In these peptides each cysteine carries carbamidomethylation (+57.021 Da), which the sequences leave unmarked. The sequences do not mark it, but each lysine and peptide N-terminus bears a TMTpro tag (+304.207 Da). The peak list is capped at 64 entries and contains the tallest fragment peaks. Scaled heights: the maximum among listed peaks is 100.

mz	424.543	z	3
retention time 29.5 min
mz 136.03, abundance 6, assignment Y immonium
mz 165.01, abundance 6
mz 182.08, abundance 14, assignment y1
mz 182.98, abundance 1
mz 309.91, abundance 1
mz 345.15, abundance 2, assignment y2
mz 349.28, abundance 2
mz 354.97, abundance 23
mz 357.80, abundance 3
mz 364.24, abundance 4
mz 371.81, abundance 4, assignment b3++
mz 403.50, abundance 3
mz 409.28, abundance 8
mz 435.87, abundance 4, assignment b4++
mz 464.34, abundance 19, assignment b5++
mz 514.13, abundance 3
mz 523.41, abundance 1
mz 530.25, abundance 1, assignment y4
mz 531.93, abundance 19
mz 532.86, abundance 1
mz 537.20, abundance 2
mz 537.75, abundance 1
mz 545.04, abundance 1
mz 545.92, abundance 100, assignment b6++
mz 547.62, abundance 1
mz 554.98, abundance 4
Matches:
#1 HYHQGYY (confidence 0.98)
Modifications: only the fixed ones | Formula: C54[13C]7H79N13[15N]2O15 | Calculated mass: 1270.6056 Da | Bond coverage: 4 of 6 | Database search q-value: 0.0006 | From protein: Heterogeneous nuclear ribonucleoprotein U (Hnrnpu, Q8VEK3) | Protein positions: 794-800 | Residues the ladder does not order: H1-H3

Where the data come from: Sample source (organism): Mus musculus. Sample details: material: retina; mixed conditions: nine mouse strains at 4, 12 and 18 months, both sexes, plus pooled carrier channel. The protease used was trypsin. Instrument used: Orbitrap Eclipse. Fragmentation used: CID. Expect fragment mass errors of up to 0.5 m/z.